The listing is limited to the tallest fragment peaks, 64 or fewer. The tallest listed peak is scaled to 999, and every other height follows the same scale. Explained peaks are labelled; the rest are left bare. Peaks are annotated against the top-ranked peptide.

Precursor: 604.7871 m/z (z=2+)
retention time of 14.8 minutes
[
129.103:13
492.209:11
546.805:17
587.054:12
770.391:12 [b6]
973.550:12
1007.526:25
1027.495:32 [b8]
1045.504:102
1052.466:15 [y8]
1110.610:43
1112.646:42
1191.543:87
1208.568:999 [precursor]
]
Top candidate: RQAEREQEY
Probability correct: 90%
Modifications: none; Chemical formula: C49H77N17O19; Share of listed intensity explained: 74%; Source protein: Misshapen-like kinase 1 (MINK1, Q8N4C8); Position in protein: 443-451; Precursor neutral mass: 1207.560 Da; Residues whose order the peaks leave open: Q2-E6, Q7-E8

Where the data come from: Derived from Homo sapiens. The sample: material: ovarian tumor tissue; clinical group: high-grade serous ovarian carcinoma; extract: MHC class I immunoprecipitated peptides (W6/32). A protease was not used on the sample before the peptides were measured. Acquisition instrument: Q Exactive HF.